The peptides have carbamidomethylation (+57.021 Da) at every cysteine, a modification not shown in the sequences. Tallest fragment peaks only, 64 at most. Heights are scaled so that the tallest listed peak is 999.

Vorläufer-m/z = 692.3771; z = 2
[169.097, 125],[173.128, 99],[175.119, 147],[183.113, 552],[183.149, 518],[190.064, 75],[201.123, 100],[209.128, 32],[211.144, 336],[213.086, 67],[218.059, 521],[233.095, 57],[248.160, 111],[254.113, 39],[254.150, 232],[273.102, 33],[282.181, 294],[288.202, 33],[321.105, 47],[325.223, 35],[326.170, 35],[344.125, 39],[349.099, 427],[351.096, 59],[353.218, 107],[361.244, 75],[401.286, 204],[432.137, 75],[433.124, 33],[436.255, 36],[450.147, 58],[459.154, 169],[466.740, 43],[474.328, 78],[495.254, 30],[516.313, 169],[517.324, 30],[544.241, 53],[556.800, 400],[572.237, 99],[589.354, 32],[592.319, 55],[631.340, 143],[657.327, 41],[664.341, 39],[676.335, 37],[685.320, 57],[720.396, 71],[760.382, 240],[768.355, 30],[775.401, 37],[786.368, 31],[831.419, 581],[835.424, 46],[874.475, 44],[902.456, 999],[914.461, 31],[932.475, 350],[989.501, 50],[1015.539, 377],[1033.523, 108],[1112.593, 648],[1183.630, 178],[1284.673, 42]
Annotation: 175.12: y(1) +R | 288.20: y(2) +L | 401.29: y(3) +L | 516.31: y(4) +D | 631.34: y(5) +D | 760.38: y(6) +E | 831.42: y(7) +A | 902.46: y(8) +A | 1015.54: y(9) +L | 1112.59: y(10) +P | 556.80: y(10) 2+ | 1183.63: y(11) +A | 592.32: y(11) 2+ | 1284.67: y(12) +T | 201.12: b(2) +VT | 183.11: b(2)-H2O | 254.15: b(3)-H2O | 173.13: a(2) | 169.10: internal AP | 183.15: internal PL-CO | 211.14: internal PL | 282.18: internal APL | 353.22: internal APLA
Candidate peptides:
1. VTAPLAAEDDLLR (99%)
Modifications: none; Elemental formula: C60H102N16O21; Theoretical neutral mass: 1382.7405 Da; Intensity explained: 66%; Backbone bonds with an ion: 12 of 12; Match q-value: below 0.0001
Likely interfering peptide: CGMTPDMDLLTK (2+, m/z 691.31): 218.06: b(2) | 248.16: y(2) | 349.10: b(3) | 361.24: y(3) | 450.15: b(4) | 474.33: y(4) | 589.35: y(5) | 720.40: y(6) | 835.42: y(7) | 932.48: y(8) | 1033.52: y(9)

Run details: Organisms in this study: Alteromonas macleodii and Ruegeria pomeroyi DSS-3. Experimental condition: strain: DSS-3; material: cells; medium: acetate. Cleaved with trypsin. These spectra were measured on Orbitrap Fusion.